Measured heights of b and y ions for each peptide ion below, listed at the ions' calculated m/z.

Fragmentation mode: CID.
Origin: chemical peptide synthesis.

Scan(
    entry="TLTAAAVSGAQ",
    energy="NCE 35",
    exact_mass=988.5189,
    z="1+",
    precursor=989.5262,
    masses=[362.167,458.261,461.235,529.298,532.273,603.310,628.366,674.347,715.398,772.420,775.394,843.457],
    heights=[2,1,10,9,10,6,37,6,20,19,10,100],
    annotation=["y4","b5","y5","b6","y6","y7","b7","y8","b8","b9","y9","b10"]
)

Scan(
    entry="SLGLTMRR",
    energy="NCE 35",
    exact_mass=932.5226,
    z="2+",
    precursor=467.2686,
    masses=[175.119,201.123,258.145,282.158,331.220,338.700,367.211,371.229,423.753,462.261,472.277,563.308,676.392,733.414,759.418],
    heights=[82,53,78,10,8,16,76,8,29,10,10,51,16,37,100],
    annotation=["y1","b2","b3","y4 2+","y2","y5 2+","y6 2+","b4","y7 2+","y3","b5","y4","y5","y6","b7"]
)

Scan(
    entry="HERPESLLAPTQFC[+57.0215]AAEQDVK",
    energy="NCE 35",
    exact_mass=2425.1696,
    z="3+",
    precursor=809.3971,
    masses=[245.137,246.181,260.635,267.109,325.156,345.177,361.208,368.672,423.210,425.214,460.711,481.756,489.267,517.275,520.263,534.245,565.801,598.274,616.325,618.309,648.798,649.305,680.354,689.346,697.324,732.843,736.337,753.889,760.384,789.385,833.904,849.421,869.422,889.443,904.941,920.414,962.505,969.462,1002.491,1033.542,1067.483,1080.541,1091.005,1140.539,1145.063,1195.541,1231.643,1296.589,1359.702,1393.642,1464.679,1506.770],
    heights=[2,2,1,1,1,1,4,2,4,6,5,26,6,45,2,5,5,9,9,8,4,7,38,19,100,20,13,31,22,12,21,7,19,6,12,18,19,16,12,84,18,4,38,38,2,6,4,4,7,26,1,1],
    annotation=["y4 2+","y2","b4 2+","b2","b5 2+","y6 2+","y3","b6 2+","b3","b7 2+","y8 2+","b8 2+","y4","b9 2+","b4","y9 2+","b10 2+","y10 2+","b11 2+","y5","y11 2+","b5","b12 2+","y6","y12 2+","y13 2+","b6","b13 2+","y7","y14 2+","b14 2+","b7","b15 2+","y16 2+","b16 2+","y8","b8","b17 2+","y18 2+","b9","y9","y19 2+","b19 2+","b20 2+","y20 2+","y10","b11","y11","b12","y12","y13","b13"]
)

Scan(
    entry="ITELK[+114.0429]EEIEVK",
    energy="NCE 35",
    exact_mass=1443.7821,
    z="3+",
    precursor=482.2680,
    masses=[147.113,215.139,246.181,309.179,344.182,350.205,373.700,375.224,414.727,457.266,488.308,494.769,535.790,551.311,600.311,615.832,617.350,649.846,666.356,699.404,746.393,828.446,957.489],
    heights=[3,13,15,1,7,6,2,9,4,15,17,16,3,19,5,37,17,3,100,5,17,2,2],
    annotation=["y1","b2","y2","y5 2+","b3","b5 2+","y6 2+","y3","b6 2+","b4","y4","y7 2+","b8 2+","y8 2+","b9 2+","y9 2+","y5","b10 2+","y10 2+","b5","y6","b6","b7"]
)